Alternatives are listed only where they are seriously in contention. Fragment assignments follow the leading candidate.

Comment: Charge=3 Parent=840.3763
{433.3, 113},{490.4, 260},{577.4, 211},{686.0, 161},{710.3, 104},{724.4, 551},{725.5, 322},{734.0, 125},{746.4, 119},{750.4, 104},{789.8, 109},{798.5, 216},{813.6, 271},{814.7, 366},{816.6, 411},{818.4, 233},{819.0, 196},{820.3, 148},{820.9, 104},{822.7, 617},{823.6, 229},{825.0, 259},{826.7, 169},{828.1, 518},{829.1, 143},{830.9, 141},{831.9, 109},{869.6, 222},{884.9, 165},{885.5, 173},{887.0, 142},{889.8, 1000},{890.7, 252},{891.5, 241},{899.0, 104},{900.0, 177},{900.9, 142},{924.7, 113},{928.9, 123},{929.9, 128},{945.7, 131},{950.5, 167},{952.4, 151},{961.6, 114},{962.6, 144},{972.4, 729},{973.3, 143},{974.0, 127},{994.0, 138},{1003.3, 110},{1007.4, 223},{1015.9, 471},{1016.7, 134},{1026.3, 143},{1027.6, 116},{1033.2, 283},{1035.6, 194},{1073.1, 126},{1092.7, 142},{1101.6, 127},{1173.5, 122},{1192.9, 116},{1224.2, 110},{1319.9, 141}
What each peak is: [(433.3, "y5"), (490.4, "y6"), (577.4, "y7"), (724.4, "y8"), (725.5, "y8 13C"), (734.0, "b15^2"), (798.5, "b16^2"), (828.1, "y16-18^2"), (889.8, "b18-18^2"), (924.7, "y10"), (972.4, "b19^2"), (1015.9, "b20^2"), (1173.5, "b25^2")]
Candidates:
  EGM(+15.99)GGPSAGSPFDIFESLFSGGGGSR: tentative
Observed mass: 2518.107 Da

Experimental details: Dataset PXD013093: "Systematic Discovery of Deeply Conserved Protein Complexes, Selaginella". The origin of the sample is Selaginella moellendorffii. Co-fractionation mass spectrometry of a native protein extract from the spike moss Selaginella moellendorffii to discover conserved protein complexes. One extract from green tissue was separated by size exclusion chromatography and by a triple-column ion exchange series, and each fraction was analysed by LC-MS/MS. Sample conditions: run type: fraction series; material: green tissue; extract: native protein extract, size exclusion chromatography; fraction: SEC fraction 04. Cleavage enzyme: trypsin. Tandem mass spectra were obtained on Orbitrap Fusion Lumos. Fragment masses are of low resolution, good to about 0.5 m/z.